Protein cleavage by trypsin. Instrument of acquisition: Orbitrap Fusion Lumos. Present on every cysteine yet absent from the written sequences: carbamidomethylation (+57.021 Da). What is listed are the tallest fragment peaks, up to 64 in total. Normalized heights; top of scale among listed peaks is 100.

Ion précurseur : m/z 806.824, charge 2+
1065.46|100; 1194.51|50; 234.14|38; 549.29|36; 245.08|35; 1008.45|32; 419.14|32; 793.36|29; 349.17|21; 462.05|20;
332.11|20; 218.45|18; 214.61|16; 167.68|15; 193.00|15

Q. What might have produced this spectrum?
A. SSDEEGSQDESLDSK
Confidence: confident

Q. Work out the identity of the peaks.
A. 234.14 -> y2 | 245.08 -> DE internal | 332.11 -> SDE internal | 349.17 -> y3 | 419.14 -> b4 | 549.29 -> y5 | 793.36 -> y7 | 1008.45 -> y9 | 1065.46 -> y10 | 1194.51 -> y11

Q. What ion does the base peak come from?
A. m/z 1065.46 represents y10, namely the last 10 residues (GSQDESLDSK), charge 1+.

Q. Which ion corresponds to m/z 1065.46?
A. The peak at m/z 1065.46 is y10: the last 10 residues (GSQDESLDSK), charge 1+.